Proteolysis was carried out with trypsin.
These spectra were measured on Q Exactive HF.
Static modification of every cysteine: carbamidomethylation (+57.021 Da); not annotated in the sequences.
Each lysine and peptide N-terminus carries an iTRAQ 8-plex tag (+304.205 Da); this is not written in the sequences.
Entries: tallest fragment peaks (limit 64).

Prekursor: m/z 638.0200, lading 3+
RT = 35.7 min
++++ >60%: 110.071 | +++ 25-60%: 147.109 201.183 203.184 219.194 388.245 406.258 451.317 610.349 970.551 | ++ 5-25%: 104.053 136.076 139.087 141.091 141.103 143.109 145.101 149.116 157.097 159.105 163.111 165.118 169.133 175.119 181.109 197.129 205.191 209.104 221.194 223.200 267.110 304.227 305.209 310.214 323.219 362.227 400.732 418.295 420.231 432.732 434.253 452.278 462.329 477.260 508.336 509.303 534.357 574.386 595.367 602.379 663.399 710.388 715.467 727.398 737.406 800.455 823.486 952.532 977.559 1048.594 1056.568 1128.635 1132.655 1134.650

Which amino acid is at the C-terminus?
Residue: lysine (K).

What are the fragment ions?
110.071,imm H
406.258,b1
451.317,y1
602.379,b3
305.209,intact tag
534.357,y2-CH4SO
663.399,y3-CH4SO
715.467,b4
800.455,y4-CH4SO
977.559,b6
1048.594,b7
432.732,y4^2
727.398,y3
400.732,y4-CH4SO^2
310.214,int. PVL
104.053,imm M
574.386,a3

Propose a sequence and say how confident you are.
1. TPVLFDAHEM[Oxidation]K (99%)

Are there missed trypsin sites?
There are none.